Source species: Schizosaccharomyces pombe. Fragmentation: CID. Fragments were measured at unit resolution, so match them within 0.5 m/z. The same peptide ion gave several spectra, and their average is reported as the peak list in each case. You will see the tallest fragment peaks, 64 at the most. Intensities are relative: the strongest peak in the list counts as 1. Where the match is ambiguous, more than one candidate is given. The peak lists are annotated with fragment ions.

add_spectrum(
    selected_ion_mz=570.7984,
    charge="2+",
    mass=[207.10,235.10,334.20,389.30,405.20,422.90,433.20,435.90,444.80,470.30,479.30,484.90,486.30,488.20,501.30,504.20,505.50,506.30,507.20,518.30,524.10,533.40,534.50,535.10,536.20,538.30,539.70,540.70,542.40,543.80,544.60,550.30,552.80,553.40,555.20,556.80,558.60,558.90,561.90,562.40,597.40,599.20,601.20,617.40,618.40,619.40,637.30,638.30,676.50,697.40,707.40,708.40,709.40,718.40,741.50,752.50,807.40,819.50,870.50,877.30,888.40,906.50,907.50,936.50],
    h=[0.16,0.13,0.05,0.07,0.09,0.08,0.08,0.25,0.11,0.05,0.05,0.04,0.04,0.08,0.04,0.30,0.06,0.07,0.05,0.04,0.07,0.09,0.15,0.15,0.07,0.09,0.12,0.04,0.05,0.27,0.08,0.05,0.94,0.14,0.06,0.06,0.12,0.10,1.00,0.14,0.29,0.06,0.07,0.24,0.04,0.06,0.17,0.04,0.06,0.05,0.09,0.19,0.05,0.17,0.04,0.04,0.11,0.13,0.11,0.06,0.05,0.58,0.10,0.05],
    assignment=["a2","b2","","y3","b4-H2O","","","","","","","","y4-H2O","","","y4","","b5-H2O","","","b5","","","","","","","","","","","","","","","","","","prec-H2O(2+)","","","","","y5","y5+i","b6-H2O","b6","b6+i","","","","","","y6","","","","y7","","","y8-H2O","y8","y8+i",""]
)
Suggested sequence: SFSTTLDTLR
Match probability: 0.99
Other contenders: none
Modified residues: none
Share of listed intensity explained: 41%
Cleavages seen: 6 of 9
Organism: Schizosaccharomyces pombe